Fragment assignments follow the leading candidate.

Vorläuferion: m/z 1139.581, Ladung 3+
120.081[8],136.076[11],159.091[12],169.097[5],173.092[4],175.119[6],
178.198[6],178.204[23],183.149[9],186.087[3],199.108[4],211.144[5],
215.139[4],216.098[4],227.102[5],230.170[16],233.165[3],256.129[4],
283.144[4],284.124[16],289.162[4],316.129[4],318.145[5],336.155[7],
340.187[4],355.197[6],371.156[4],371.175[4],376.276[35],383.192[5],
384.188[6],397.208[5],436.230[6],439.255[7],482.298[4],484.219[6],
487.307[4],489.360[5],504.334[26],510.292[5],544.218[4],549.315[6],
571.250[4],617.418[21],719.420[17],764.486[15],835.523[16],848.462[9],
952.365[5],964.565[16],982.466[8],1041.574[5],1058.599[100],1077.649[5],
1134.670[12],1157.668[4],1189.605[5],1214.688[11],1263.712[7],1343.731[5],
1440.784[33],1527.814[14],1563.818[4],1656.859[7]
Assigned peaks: imm. F 120.081 | imm. Y 136.076 | b2+ 173.092 | tag ion 230.170 | b3-H2O+ 318.145 | b3+ 336.155 | y1+ 376.276 | y2-NH3+ 487.307 | y2+ 504.334 | y3+ 617.418 | y4+ 764.486 | y5+ 835.523 | y6+ 964.565 | y7+ 1077.649 | y8+ 1134.670 | y9+ 1263.712 | y12+ 1563.818
Top hit: TAYFLASQAM[Oxidation]VDNLALQDGQEGIEAFIQK[TMT6plex]
Certainty: 0.90
Not ruled out: none close
Formula: C149[13C]4H239N36[15N]O49S
Monoisotopic mass: 3415.7173 Da
Matched intensity: 33%
Bond coverage: 12 of 28
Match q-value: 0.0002
Source protein: Enoyl-CoA hydratase domain-containing protein 3, mitochondrial (Echdc3, Q9D7J9)
Position in protein: 265-293
Order not fixed by the main ion series: T1-A2, F4-Q17, D18-Q20

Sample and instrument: organism=Mus musculus. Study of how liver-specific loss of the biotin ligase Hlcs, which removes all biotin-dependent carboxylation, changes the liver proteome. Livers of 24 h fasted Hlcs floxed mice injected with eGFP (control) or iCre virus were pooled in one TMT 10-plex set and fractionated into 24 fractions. The protein sample was treated with trypsin for digestion. Instrument: Orbitrap Fusion Lumos (fragmentation by HCD).